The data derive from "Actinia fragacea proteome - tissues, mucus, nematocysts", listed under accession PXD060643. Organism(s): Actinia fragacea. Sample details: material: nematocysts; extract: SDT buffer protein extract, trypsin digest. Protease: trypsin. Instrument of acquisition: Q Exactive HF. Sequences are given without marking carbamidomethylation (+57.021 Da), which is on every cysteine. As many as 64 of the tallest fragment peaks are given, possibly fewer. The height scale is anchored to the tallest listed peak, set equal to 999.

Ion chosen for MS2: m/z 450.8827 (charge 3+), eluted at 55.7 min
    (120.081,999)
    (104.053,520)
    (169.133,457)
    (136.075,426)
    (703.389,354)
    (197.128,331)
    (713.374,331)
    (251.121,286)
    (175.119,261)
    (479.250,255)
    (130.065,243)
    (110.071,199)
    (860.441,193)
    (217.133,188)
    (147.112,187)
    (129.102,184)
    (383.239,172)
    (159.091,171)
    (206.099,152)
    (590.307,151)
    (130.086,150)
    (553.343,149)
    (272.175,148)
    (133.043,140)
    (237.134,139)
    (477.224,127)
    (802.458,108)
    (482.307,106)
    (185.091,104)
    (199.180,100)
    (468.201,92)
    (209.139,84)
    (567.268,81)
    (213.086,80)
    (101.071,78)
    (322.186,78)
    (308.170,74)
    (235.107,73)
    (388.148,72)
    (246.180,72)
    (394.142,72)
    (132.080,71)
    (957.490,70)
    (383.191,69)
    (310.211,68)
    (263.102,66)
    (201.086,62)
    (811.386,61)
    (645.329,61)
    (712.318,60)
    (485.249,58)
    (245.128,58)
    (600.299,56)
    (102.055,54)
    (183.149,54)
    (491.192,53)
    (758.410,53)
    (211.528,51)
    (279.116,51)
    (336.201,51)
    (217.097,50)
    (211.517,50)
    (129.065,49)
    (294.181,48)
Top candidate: MFDPFCAVHVK
Confidence in the match: 0.99
Elemental formula: C62H91N15O15S2
Precursor error: +0.2 ppm
Backbone bonds with an ion: 9 of 10
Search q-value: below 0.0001
Protein: Protein kinase C (LOC116301606, A0A6P8IIC2)
Observed mass: 1349.626 Da
Peak assignments:
imm(F) 120.081
imm(M) 104.053
y6 713.374
a2 251.121
y8++ 479.250
imm(H) 110.071
y7 860.441
int PF-CO 217.133
y1 147.112
y1-H2O 129.102
y3 383.239
y1-NH3 130.086
y5 553.343
imm(C(cam)) 133.043
int VH 237.134
y4 482.307
int DP-CO 185.091
int CAVH 468.201
int VH-CO 209.139
int DP 213.086
int AVH 308.170
int FD-CO 235.107
y2 246.180
b3 394.142
y8 957.490
int FD 263.102
int PFCAVH 712.318
int PF 245.128
b4 491.192
b2 279.116
int VHV 336.201